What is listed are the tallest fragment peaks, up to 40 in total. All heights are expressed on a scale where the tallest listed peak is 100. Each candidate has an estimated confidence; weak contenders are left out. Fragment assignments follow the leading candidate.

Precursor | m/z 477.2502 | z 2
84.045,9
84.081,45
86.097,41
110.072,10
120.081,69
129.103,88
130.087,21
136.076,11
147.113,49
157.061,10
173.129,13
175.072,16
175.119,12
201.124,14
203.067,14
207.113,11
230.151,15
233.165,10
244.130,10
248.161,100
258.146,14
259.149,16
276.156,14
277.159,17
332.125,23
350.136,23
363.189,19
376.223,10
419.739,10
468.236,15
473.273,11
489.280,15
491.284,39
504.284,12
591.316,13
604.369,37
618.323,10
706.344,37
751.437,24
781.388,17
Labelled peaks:
- y1 +K, 147.113
- y2 +T, 248.161
- y3 +D, 363.189
- y4 +K, 491.284
- y5 +I, 604.369
- y6 +F, 751.437
- y6++, 376.223
- y7++ +S, 419.739
- b2 +N[Deamidated]S, 203.067
- b3 +F, 350.136
- b5 +IK, 591.316
- b6 +D, 706.344
- y1-H2O, 129.103
- y1-NH3, 130.087
- y2-H2O, 230.151
- y4-H2O, 473.273
- b3-H2O, 332.125
- a2, 175.072
- int(KD), 244.130
- int(FIKD), 504.284
- immonium K-NH3, 84.081
- immonium L/I, 86.097
- immonium F, 120.081
Possible identities:
#1 N[Deamidated]SFIKDTK, almost certain, 99%
PTMs: deamidation on N1; Precursor mass error: -0.7 ppm; Share of listed intensity explained: 77%; Bonds covered: 7 of 7; Precursor neutral mass: 952.486 Da; Order not fixed by the main ion series: none

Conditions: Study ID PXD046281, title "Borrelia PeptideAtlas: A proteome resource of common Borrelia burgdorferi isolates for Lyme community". Sample: Borreliella burgdorferi. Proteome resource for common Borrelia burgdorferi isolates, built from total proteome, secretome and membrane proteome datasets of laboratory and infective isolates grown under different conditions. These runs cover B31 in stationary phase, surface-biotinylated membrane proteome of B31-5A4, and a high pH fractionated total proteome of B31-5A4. The sample: run type: fraction series; strain: B31-5A4; extract: total proteome, high pH reversed-phase fractionation; fraction: fraction 8.